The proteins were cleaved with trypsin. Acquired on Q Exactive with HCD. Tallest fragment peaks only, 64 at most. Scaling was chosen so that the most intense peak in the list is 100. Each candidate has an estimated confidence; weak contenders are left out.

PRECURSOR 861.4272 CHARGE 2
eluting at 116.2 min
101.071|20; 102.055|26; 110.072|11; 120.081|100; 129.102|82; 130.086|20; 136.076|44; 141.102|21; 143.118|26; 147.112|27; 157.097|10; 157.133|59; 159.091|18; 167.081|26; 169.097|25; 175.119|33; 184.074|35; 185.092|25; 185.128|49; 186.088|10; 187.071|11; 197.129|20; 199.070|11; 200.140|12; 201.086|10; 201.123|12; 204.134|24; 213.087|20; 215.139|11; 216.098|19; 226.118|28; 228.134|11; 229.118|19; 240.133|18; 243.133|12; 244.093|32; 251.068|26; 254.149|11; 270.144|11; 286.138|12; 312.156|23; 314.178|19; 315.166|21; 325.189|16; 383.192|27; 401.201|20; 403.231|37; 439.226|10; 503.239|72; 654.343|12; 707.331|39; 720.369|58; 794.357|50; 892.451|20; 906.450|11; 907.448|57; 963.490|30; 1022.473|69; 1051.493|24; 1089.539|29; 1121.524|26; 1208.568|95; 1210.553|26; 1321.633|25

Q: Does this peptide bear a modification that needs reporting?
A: Modified: yes (carbamidomethylation on C15).

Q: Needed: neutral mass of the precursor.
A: The m/z less the proton mass (1.00728), all multiplied by 2, is 1720.840 Da.

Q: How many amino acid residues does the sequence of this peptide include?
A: The peptide has 16 residues.

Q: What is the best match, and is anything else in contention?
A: ALESLSVDLSGFPAC[Carbamidomethyl]R
Chance of being right: 0.99

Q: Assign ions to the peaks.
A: Imm-E = 102.06, Imm-F = 120.08, a2 = 157.13, y1 = 175.12, b2 = 185.13, b4-H2O = 383.19, b4 = 401.20, y4 = 503.24, y6 = 707.33, y7 = 794.36, y8 = 907.45, y9 = 1022.47, y10 = 1121.52, y11 = 1208.57, y12 = 1321.63

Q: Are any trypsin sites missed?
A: The peptide contains none.

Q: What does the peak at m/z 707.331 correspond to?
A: m/z 707.331 is labelled y6, which refers to the last 6 residues (GFPACR), charge 1+.

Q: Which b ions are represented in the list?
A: b2 and b4.

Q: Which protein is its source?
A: Nitrogen regulatory protein P-II (D9Q98_002472, A0A9D4YZB1), residues 61 to 76.